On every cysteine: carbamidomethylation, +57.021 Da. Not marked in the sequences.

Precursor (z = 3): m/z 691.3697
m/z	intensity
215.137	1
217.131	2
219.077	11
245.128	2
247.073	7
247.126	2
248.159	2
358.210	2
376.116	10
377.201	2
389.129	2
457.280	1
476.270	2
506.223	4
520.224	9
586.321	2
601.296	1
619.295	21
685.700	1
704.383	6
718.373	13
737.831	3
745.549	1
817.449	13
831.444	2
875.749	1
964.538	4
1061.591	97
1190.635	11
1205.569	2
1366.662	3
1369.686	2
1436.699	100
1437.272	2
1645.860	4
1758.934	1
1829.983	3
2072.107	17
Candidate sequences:
#1 ELAIDTAVINVSSIKPMDR: 0.60
#2 IMIKELQNPDATLQIDTK selected as M+1: 0.05
More than one peptide fits the precursor and some of the fragments.
Observed mass: 2071.087 Da
Identified fragments, assuming the first: 1645.860 = y15, 1758.934 = y16 +I, 1829.983 = y17 +A, 817.449 = b16-H2O++, 215.137 = a2, 685.700 = precursor-NH3+++, 2072.107 = precursor

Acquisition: The origin of the sample is Cuniculiplasma divulgatum. Sample conditions: strain: S5 (JCM 30642T); material: cells; medium: modified DSMZ medium 88. Protein cleavage by trypsin.